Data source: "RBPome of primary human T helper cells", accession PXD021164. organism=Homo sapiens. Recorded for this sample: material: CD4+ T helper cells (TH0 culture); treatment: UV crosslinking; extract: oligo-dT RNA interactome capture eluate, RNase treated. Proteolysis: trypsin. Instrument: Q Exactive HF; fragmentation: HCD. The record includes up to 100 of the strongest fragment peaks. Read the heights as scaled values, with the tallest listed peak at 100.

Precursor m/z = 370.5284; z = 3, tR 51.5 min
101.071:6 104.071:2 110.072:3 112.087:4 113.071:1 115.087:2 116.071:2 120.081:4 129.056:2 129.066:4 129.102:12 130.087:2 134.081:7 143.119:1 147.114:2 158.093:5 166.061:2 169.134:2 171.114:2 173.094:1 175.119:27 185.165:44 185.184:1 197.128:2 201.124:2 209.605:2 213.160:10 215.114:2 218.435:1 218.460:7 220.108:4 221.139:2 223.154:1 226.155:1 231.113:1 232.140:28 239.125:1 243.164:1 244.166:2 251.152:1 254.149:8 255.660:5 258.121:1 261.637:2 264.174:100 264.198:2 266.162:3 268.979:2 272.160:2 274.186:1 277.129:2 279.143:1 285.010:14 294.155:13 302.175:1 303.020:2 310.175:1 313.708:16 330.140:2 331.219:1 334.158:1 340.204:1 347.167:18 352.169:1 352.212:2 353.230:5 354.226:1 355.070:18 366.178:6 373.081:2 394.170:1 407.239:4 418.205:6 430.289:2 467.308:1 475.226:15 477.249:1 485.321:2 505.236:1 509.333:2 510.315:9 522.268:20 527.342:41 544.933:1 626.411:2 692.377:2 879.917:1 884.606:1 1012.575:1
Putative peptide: VH(cam)IDIGADGR
Confidence: low
Other contenders: (cam)-VHIDIGADGR (low)
The site of the modification is ambiguous.
Source protein: Heterogeneous nuclear ribonucleoprotein H3 (HNRNPH3, P31942)
Taxon: Homo sapiens
Marked peaks for the leading candidate:
- Imm-H, 110.072
- Imm-R-NH3, 112.087
- y1-NH3, 158.093
- y1, 175.119
- y4^2+, 209.605
- y2-NH3, 215.114
- y2, 232.140
- b4^2+, 261.637
- a2, 266.162
- b2, 294.155
- y3-NH3, 330.140
- y3, 347.167
- y7^2+, 352.169
- b3, 407.239
- y4, 418.205
- y5, 475.226
- b4, 522.268
- b6, 692.377